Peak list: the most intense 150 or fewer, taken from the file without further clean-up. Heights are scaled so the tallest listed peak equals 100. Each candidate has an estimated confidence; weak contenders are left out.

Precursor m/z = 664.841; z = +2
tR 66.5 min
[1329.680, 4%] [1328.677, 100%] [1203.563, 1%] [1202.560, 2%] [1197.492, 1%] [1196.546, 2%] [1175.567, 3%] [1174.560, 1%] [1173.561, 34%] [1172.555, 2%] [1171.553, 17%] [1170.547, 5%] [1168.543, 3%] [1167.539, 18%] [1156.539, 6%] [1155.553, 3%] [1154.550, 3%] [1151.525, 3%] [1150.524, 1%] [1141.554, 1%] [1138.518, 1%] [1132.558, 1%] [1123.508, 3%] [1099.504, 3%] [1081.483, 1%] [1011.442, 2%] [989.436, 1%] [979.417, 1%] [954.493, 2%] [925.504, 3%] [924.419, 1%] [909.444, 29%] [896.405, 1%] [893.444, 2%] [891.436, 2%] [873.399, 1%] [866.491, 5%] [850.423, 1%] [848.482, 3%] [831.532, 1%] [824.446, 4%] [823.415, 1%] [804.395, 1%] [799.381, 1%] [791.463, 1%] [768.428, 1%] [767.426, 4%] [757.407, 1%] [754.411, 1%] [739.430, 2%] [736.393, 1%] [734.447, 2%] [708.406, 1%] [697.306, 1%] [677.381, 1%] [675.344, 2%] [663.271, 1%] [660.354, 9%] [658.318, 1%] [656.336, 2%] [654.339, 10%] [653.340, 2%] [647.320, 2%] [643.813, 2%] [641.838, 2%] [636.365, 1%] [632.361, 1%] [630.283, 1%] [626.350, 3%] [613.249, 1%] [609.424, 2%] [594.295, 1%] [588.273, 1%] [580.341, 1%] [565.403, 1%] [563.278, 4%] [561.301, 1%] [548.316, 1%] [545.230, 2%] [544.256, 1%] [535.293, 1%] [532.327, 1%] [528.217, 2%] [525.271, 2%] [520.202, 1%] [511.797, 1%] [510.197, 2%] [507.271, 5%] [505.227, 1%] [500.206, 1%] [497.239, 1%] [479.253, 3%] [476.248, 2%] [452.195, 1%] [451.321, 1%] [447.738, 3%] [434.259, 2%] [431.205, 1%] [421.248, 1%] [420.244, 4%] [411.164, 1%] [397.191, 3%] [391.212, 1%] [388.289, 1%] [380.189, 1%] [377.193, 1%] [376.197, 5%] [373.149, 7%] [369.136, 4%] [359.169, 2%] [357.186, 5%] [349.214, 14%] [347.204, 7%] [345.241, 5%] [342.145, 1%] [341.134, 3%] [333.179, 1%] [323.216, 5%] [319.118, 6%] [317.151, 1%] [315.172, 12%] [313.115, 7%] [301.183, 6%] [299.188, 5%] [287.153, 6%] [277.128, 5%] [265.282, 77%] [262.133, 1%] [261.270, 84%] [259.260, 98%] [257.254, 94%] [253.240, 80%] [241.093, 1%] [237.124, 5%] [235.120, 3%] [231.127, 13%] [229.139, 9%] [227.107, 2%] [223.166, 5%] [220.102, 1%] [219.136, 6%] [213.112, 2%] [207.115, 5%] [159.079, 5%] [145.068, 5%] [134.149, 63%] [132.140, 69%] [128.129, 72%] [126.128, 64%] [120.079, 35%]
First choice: (tmtpro)-DSFIGENSR 0.90
Modifications: a TMTpro tag on the N-terminus
Chemical formula: C50[13C]7H90N14[15N]2O20
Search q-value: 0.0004
Stretches of unproven order: N7-S8
Peaks accounted for: 376.197 y3 +NSR, 505.227 y4 +E, 675.344 y6 +IG, 909.444 y8 +SF, 420.244 b1 +(tmtpro)-D, 507.271 b2 +S, 654.339 b3 +F, 767.426 b4 +I, 824.446 b5 +G, 1154.550 b8 +ENS, 359.169 y3-NH3, 544.256 y5-H2O, 545.230 y5-NH3, 658.318 y6-NH3, 804.395 y7-H2O, 891.436 y8-H2O, 626.350 a3, 739.430 a4, 656.336 prec-NH3^2, 1328.677 prec, 120.079 immonium F, 126.128 tag reporter, 128.129 tag reporter, 132.140 tag reporter, 134.149 tag reporter, 421.248 b1+i, 768.428 b4+i, 1155.553 b8+i, 1329.680 prec+i

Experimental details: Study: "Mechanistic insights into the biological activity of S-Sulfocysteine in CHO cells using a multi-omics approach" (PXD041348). Species sampled: Cricetulus griseus. Sample details: run type: fraction series; strain: CHO-K1 GS; material: cells; extract: tryptic peptides, high pH reversed-phase fraction; fraction: fraction 1. The protease used was trypsin. Instrument for these spectra: timsTOF Pro.